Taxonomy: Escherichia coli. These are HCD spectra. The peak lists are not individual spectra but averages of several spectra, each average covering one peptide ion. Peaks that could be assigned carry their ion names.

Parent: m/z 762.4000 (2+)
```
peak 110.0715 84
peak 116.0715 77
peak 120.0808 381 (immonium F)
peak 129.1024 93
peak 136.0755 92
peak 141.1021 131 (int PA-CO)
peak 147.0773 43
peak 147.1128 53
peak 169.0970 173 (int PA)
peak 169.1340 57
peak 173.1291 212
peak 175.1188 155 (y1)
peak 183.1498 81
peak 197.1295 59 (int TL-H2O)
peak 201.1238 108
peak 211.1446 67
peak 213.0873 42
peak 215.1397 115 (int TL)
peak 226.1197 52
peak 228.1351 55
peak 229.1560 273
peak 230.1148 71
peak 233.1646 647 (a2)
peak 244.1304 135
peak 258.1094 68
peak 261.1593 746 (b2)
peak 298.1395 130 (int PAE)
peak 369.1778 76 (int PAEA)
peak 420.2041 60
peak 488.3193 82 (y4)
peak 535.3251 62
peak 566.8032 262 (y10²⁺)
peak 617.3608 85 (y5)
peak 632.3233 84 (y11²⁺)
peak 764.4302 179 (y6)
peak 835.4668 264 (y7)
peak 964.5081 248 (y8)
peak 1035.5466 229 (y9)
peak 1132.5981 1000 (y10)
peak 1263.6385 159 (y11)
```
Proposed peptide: IFMPAEAFETLVR
Reliability: 99%
Molecular formula: C71H110N16O19S
Theoretical neutral mass: 1522.7854 Da
Source protein: Transcriptional repressor PifC (pifC, P10030)
Position in protein: 325-337
Residues whose order the peaks leave open: I1-F2, T10-V12